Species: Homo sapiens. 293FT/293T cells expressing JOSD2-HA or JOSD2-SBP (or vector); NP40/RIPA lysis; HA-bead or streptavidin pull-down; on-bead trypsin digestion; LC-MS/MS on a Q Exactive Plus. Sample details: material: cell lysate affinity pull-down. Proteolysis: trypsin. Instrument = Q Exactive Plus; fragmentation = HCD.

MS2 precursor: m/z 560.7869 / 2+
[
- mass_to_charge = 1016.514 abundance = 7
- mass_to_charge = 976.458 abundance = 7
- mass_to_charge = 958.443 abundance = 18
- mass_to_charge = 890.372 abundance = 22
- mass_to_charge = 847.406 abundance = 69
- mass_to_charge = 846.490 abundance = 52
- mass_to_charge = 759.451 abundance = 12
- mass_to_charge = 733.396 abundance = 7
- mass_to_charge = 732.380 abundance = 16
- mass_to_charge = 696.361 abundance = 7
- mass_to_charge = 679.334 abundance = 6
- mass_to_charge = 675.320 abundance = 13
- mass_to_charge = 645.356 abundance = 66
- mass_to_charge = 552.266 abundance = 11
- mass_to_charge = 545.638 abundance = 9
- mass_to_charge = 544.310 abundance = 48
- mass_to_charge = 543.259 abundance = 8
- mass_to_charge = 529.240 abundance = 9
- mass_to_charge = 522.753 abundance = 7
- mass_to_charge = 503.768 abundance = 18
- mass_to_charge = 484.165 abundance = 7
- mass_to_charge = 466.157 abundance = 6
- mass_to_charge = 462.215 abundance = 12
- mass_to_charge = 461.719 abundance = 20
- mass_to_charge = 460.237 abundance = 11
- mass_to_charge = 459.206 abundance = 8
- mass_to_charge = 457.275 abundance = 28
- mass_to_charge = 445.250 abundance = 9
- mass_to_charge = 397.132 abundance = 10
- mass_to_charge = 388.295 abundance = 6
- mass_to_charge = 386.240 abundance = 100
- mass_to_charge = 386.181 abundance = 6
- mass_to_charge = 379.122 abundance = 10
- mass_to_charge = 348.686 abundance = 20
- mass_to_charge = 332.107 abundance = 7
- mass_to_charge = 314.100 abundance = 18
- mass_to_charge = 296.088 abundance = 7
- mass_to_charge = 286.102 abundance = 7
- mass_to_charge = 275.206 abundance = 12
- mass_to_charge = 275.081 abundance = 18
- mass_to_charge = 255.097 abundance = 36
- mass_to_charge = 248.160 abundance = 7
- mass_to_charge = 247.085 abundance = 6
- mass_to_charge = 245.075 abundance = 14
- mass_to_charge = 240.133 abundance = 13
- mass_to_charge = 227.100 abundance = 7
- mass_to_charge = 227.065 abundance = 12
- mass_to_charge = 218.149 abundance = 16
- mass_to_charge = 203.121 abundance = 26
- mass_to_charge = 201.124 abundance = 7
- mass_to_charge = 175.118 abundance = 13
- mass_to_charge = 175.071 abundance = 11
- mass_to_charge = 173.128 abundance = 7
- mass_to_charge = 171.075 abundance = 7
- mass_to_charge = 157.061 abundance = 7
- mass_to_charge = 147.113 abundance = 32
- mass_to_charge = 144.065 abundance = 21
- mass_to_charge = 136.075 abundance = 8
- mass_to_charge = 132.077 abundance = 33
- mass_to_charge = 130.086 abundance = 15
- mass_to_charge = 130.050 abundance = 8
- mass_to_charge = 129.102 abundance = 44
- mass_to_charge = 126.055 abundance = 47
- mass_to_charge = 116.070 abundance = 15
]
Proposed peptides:
- NC(+57.02)SIEEIKK 0.99
Modifications: carbamidomethylation on C2 | Molecular formula: C46H81N13O17S | Monoisotopic mass: 1119.5594 Da | Precursor error: -0.1 ppm | Matched intensity: 20% | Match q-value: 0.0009 | Source protein: Caspase activity and apoptosis inhibitor 1 (CAAP1, Q9H8G2) | Protein's organism: Homo sapiens
Marked peaks:
[
- mass_to_charge = 1016.514 abundance = 7 label = unknown
- mass_to_charge = 976.458 abundance = 7 label = unknown
- mass_to_charge = 958.443 abundance = 18 label = unknown
- mass_to_charge = 890.372 abundance = 22 label = unknown
- mass_to_charge = 847.406 abundance = 69 label = unknown
- mass_to_charge = 846.490 abundance = 52 label = y7
- mass_to_charge = 759.451 abundance = 12 label = y6
- mass_to_charge = 733.396 abundance = 7 label = unknown
- mass_to_charge = 732.380 abundance = 16 label = unknown
- mass_to_charge = 696.361 abundance = 7 label = unknown
- mass_to_charge = 679.334 abundance = 6 label = unknown
- mass_to_charge = 675.320 abundance = 13 label = unknown
- mass_to_charge = 645.356 abundance = 66 label = unknown
- mass_to_charge = 552.266 abundance = 11 label = parent-NH3++
- mass_to_charge = 545.638 abundance = 9 label = unknown
- mass_to_charge = 544.310 abundance = 48 label = unknown
- mass_to_charge = 543.259 abundance = 8 label = unknown
- mass_to_charge = 529.240 abundance = 9 label = unknown
- mass_to_charge = 522.753 abundance = 7 label = unknown
- mass_to_charge = 503.768 abundance = 18 label = y8++
- mass_to_charge = 484.165 abundance = 7 label = unknown
- mass_to_charge = 466.157 abundance = 6 label = unknown
- mass_to_charge = 462.215 abundance = 12 label = unknown
- mass_to_charge = 461.719 abundance = 20 label = unknown
- mass_to_charge = 460.237 abundance = 11 label = unknown
- mass_to_charge = 459.206 abundance = 8 label = unknown
- mass_to_charge = 457.275 abundance = 28 label = unknown
- mass_to_charge = 445.250 abundance = 9 label = unknown
- mass_to_charge = 397.132 abundance = 10 label = unknown
- mass_to_charge = 388.295 abundance = 6 label = y3
- mass_to_charge = 386.240 abundance = 100 label = unknown
- mass_to_charge = 386.181 abundance = 6 label = unknown
- mass_to_charge = 379.122 abundance = 10 label = unknown
- mass_to_charge = 348.686 abundance = 20 label = unknown
- mass_to_charge = 332.107 abundance = 7 label = unknown
- mass_to_charge = 314.100 abundance = 18 label = unknown
- mass_to_charge = 296.088 abundance = 7 label = unknown
- mass_to_charge = 286.102 abundance = 7 label = unknown
- mass_to_charge = 275.206 abundance = 12 label = y2
- mass_to_charge = 275.081 abundance = 18 label = b2
- mass_to_charge = 255.097 abundance = 36 label = unknown
- mass_to_charge = 248.160 abundance = 7 label = unknown
- mass_to_charge = 247.085 abundance = 6 label = a2
- mass_to_charge = 245.075 abundance = 14 label = unknown
- mass_to_charge = 240.133 abundance = 13 label = unknown
- mass_to_charge = 227.100 abundance = 7 label = unknown
- mass_to_charge = 227.065 abundance = 12 label = unknown
- mass_to_charge = 218.149 abundance = 16 label = unknown
- mass_to_charge = 203.121 abundance = 26 label = unknown
- mass_to_charge = 201.124 abundance = 7 label = unknown
- mass_to_charge = 175.118 abundance = 13 label = unknown
- mass_to_charge = 175.071 abundance = 11 label = unknown
- mass_to_charge = 173.128 abundance = 7 label = unknown
- mass_to_charge = 171.075 abundance = 7 label = unknown
- mass_to_charge = 157.061 abundance = 7 label = unknown
- mass_to_charge = 147.113 abundance = 32 label = y1
- mass_to_charge = 144.065 abundance = 21 label = unknown
- mass_to_charge = 136.075 abundance = 8 label = unknown
- mass_to_charge = 132.077 abundance = 33 label = unknown
- mass_to_charge = 130.086 abundance = 15 label = y1-NH3
- mass_to_charge = 130.050 abundance = 8 label = unknown
- mass_to_charge = 129.102 abundance = 44 label = y1-H2O
- mass_to_charge = 126.055 abundance = 47 label = unknown
- mass_to_charge = 116.070 abundance = 15 label = unknown
]